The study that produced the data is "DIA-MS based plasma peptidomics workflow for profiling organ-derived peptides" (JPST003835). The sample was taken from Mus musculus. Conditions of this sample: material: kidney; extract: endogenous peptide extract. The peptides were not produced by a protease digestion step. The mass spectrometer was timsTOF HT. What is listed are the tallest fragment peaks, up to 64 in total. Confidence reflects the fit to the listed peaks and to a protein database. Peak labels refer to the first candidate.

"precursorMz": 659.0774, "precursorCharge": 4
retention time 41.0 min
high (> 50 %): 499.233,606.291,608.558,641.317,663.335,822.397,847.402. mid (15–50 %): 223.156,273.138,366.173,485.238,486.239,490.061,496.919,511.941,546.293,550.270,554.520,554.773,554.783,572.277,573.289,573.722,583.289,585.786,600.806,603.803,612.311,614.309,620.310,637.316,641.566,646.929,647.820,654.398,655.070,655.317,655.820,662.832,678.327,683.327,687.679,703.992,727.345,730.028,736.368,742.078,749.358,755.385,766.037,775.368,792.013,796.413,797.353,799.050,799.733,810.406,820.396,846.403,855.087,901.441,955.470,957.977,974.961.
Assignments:
485.24  y4
749.36  y6 +TY
846.40  y7 +P
606.29  y10(2+) +HLD
662.83  y11(2+) +L
820.40  y14(2+) +VTD
703.99  y17(3+) +FWH
822.40  y21(3+)
641.32  y22(4+) +P
655.32  b12(2+)
366.17  y6-18(2+)
641.57  y22(4+)+i
655.82  b12(2+)+i
Possible identities:
* APAVGQFWHVTDLHLDPTYHITD 90%
Calculated monoisotopic mass: 2632.2710 Da; Matched intensity: 26%; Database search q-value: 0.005; Protein's organism: Mus musculus; Precursor neutral mass: 2632.280 Da; Stretches of unproven order: A3-Q6, F7-H9, V10-D12, H14-D16, T18-Y19, H20-D23